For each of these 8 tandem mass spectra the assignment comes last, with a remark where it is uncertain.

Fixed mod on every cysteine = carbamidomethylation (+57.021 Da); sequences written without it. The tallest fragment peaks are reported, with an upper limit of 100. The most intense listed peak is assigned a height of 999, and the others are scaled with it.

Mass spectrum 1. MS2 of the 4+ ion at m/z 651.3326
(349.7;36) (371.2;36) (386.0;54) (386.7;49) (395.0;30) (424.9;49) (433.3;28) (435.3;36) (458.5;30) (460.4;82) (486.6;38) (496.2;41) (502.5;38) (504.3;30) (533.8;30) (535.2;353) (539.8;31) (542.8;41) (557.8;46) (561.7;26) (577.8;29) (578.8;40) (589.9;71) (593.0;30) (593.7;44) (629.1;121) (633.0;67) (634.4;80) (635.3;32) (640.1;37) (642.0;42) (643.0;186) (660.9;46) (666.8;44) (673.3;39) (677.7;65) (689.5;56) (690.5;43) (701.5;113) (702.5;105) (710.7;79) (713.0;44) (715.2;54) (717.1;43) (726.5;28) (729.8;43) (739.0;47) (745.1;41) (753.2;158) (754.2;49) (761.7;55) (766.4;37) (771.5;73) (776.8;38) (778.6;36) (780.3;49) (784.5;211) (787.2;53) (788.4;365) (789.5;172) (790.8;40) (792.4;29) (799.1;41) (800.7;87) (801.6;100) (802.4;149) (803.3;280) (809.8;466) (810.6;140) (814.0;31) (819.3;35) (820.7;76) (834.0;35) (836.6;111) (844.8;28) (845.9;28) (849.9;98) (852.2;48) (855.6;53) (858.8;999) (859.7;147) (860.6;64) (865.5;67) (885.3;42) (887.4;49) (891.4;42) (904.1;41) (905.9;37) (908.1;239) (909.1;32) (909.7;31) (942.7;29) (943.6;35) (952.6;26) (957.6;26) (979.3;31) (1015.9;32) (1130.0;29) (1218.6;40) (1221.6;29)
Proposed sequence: unknown

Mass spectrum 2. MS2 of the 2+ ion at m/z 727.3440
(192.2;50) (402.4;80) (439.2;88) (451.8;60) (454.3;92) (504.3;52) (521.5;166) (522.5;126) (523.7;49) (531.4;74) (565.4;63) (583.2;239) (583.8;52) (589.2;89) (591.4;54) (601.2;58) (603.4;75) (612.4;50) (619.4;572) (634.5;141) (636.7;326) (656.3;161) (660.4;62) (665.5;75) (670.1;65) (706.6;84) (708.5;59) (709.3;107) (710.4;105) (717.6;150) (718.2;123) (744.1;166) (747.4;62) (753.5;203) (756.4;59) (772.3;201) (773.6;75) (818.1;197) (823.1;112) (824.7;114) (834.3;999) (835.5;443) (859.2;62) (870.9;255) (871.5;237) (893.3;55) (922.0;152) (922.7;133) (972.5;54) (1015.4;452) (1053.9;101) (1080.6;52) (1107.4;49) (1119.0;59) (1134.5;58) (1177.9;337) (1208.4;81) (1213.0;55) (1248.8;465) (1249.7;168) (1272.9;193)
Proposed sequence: no reliable match

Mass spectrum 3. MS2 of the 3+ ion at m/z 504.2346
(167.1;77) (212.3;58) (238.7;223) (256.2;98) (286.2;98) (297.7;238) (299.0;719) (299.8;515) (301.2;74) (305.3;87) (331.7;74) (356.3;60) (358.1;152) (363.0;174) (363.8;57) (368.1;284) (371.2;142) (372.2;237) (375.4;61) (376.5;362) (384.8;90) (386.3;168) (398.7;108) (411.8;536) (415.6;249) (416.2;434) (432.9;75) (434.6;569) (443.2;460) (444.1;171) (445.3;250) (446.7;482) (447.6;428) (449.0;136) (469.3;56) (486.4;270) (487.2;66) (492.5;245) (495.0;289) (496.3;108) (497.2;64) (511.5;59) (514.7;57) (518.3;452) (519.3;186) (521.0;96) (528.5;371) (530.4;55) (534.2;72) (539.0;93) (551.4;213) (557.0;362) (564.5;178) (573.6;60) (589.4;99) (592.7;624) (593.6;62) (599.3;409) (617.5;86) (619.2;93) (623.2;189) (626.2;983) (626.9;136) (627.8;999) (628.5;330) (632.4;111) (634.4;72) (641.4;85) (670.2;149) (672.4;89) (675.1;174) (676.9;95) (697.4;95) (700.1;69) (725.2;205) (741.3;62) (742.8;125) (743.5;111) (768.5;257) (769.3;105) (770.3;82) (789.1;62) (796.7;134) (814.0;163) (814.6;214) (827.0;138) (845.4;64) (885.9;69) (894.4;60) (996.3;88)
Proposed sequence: unknown

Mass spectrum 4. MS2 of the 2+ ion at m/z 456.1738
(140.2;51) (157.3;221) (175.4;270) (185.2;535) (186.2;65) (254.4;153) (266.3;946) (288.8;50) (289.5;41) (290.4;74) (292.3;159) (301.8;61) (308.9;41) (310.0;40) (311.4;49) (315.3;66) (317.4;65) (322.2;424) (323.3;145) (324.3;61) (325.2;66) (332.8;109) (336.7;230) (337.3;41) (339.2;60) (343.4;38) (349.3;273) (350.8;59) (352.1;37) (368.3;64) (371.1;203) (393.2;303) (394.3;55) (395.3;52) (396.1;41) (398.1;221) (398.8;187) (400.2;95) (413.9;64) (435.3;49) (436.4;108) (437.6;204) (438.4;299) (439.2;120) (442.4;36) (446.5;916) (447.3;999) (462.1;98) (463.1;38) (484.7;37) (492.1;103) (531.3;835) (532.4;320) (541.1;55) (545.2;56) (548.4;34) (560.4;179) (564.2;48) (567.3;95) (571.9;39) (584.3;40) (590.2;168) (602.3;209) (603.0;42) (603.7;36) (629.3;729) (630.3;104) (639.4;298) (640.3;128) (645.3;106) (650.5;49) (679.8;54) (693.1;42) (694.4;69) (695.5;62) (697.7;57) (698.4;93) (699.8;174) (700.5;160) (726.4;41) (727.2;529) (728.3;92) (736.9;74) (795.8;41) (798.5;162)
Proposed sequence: LAS(+79.97)S(+79.97)AFR
ID confidence: fairly high, 90%
Residues the ladder does not order: none
Labelled peaks: 157.3 = a2 or y1-H2O, 175.4 = y1, 185.2 = b2, 254.4 = b3-H3PO4, 322.2 = y2, 352.1 = b3, 393.2 = y3, 394.3 = y3 M+1, 447.3 = precursor-H2O^2, 492.1 = b5-H3PO4, 560.4 = y4, 590.2 = b5, 629.3 = y5-H3PO4, 630.3 = y5-H3PO4 M+1, 639.4 = b6-H3PO4, 640.3 = b6-H3PO4 M+1, 700.5 = y6-H3PO4, 727.2 = y5, 728.3 = y5 M+1, 798.5 = y6

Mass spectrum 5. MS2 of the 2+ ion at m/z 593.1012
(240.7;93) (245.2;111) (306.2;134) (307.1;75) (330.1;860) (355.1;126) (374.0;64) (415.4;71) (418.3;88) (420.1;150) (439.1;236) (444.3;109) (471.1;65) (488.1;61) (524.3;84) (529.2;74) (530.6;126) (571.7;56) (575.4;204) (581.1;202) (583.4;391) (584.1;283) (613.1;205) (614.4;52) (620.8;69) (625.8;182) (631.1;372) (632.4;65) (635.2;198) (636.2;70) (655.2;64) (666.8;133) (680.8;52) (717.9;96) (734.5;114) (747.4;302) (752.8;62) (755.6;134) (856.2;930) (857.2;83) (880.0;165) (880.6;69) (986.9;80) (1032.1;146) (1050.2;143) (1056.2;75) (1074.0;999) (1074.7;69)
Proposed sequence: not identified

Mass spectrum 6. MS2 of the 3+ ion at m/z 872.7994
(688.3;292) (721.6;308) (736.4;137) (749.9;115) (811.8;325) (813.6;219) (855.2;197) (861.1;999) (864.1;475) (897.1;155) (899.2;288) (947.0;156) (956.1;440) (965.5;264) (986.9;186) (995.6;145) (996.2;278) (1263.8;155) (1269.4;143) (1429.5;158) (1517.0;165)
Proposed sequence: none found

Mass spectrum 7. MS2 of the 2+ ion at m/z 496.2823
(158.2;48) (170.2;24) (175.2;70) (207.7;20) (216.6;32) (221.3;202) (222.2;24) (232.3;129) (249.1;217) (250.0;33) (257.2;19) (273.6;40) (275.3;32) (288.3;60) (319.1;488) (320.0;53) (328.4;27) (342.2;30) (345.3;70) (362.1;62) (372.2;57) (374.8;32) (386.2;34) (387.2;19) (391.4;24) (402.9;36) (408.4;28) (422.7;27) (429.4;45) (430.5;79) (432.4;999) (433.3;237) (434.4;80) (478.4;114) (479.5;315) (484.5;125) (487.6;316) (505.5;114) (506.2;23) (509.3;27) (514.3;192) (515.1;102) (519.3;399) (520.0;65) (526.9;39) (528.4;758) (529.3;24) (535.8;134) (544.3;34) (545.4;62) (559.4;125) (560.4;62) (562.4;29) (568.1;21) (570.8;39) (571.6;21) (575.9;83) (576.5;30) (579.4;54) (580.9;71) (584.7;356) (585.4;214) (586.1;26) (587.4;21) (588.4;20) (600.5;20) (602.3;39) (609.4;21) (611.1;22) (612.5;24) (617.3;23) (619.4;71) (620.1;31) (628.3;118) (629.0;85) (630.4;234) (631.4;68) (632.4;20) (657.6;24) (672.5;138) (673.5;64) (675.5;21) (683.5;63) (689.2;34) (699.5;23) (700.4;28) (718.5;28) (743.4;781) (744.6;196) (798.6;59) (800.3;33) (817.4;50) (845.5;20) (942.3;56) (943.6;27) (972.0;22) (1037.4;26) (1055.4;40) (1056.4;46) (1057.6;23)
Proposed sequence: no confident match

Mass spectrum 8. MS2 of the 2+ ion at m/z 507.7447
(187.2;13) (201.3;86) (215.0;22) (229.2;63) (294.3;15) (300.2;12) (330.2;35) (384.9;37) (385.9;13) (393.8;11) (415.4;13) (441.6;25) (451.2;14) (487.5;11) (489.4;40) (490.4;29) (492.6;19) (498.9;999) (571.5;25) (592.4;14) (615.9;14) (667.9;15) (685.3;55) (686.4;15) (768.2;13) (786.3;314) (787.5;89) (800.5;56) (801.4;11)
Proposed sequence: unknown

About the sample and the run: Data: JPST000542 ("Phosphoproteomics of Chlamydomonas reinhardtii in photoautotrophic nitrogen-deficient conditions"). The proteins had been digested by trypsin. The mass spectrometer used for acquisition was LTQ Orbitrap. The fragment scans are low resolution (about ±0.5 m/z).